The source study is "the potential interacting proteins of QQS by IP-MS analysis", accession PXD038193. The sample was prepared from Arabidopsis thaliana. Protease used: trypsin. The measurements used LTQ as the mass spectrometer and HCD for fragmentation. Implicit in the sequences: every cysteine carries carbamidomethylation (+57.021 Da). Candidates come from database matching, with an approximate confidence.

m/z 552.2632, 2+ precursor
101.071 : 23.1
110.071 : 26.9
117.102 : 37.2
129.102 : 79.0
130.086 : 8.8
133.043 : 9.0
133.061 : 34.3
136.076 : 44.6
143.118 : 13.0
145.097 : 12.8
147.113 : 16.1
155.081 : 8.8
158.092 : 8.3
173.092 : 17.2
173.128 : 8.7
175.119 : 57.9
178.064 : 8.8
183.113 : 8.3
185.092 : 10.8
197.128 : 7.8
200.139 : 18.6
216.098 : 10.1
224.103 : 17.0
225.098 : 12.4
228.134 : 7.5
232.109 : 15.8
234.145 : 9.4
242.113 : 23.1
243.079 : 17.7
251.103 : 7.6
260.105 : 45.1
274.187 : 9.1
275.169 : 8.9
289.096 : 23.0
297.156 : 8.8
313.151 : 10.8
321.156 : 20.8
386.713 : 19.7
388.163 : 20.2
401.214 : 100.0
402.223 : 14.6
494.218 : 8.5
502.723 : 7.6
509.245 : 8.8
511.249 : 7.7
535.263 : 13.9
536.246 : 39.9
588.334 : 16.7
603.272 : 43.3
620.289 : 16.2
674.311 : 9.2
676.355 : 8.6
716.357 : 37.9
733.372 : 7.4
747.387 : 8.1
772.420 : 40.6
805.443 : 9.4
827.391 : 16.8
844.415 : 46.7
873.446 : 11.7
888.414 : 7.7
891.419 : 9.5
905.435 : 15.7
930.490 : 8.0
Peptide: VCQISDPER - 99%
Elemental formula: C44H74N14O17S | Bond coverage: 6 of 8 | Order not shown by the fragments: S5-D6, P7-E8
Peak labels: 401.214 = y3 | 175.119 = y1 | 844.415 = y7 | 260.105 = b2 | 603.272 = y5 | 716.357 = y6 | 101.071 = Imm-Q | 388.163 = b3 | 827.391 = y7-NH3 | 232.109 = a2 | 133.043 = Imm-C(cam) | 494.218 = y8-NH3++ | 158.092 = y1-NH3 | 502.723 = y8++